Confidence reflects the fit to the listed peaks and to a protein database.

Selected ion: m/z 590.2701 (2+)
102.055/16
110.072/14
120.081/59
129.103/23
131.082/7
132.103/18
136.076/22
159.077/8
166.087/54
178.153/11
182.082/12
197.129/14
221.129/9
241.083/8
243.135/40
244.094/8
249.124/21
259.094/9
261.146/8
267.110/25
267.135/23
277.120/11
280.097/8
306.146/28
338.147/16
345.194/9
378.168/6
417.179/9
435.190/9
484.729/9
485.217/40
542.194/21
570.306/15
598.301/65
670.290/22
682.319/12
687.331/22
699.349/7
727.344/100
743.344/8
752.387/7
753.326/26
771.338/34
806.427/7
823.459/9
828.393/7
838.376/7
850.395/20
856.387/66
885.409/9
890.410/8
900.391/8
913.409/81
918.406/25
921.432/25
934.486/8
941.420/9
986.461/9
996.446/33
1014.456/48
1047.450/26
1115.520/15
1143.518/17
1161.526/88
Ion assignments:
ion	m/z
Imm-E	102.055
Imm-H	110.072
Imm-F	120.081
internal GT-CO	131.082
internal GT	159.077
y1	166.087
internal EE-H2O	241.083
internal IE	243.135
y2-H2O	249.124
internal EE	259.094
b2	267.110
y2	267.135
y3-H2O	306.146
b3	338.147
y4-H2O	435.190
b4	485.217
a5	570.306
b5	598.301
a6	699.349
b6	727.344
a7	828.393
b7-H2O	838.376
b7	856.387
a8	885.409
b8	913.409
a9	986.461
b9-H2O	996.446
b9	1014.456
Best match: HEAFIEEGTF [99%]
Modified residues: none
Monoisotopic mass: 1178.5244 Da
Precursor error: +1.1 ppm
Matched intensity: 58%
Taxon: Homo sapiens
Observed mass: 1178.526 Da

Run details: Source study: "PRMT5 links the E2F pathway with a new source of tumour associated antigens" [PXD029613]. This sample is of Homo sapiens origin. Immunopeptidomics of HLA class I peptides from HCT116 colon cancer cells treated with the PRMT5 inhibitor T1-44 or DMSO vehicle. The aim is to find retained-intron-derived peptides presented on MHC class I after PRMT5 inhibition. Conditions of this sample: strain: HCT116; material: colon cancer cells. A protease was not used on the sample before the peptides were measured. The data come from Orbitrap Fusion Lumos.